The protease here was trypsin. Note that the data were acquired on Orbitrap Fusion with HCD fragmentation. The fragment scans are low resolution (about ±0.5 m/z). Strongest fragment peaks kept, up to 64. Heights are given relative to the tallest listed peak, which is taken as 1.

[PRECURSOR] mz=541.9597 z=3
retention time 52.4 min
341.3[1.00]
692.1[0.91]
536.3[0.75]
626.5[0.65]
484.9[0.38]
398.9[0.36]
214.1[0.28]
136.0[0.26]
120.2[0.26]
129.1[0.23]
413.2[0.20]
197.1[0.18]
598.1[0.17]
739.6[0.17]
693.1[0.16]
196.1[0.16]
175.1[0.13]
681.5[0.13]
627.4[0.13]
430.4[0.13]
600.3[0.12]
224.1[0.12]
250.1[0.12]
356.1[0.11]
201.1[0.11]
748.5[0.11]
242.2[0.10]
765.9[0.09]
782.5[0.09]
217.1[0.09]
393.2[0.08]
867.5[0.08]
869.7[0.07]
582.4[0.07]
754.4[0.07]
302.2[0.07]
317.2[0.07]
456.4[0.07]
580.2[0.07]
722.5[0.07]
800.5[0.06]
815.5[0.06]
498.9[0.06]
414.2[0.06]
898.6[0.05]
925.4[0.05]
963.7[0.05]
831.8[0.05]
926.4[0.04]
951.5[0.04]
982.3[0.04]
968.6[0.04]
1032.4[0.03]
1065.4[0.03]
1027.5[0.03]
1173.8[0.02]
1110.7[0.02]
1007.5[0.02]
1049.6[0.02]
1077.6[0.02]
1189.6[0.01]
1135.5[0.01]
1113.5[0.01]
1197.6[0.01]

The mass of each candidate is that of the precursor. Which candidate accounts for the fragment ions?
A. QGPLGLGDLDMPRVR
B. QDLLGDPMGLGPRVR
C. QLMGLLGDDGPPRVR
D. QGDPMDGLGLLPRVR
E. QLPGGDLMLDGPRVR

Option: C; peptide: QLMGLLGDDGPPRVR.

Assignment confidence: 98%
Identified fragments: y(1) = 175.1 | a(2) = 214.1 | b(2)-H2O = 224.1 | b(2) = 242.2 | y(6)++ = 341.3 | b(3)-NH3 = 356.1 | y(7)++ = 398.9 | b(4)-NH3 or y(3)-NH3 = 413.2 | y(3) = 430.4 | y(8)++ = 456.4 | y(9)++ = 484.9 | parent-H2O+++ = 536.3 | y(11)++ or b(12)++ = 598.1 | y(12)++ = 626.5 | y(6) = 681.5 | y(13)++ = 692.1 | y(14)-H2O++ = 739.6 | y(14)++ = 748.5 | b(9)-H2O = 925.4 | y(9)-NH3 = 951.5 | y(9) = 968.6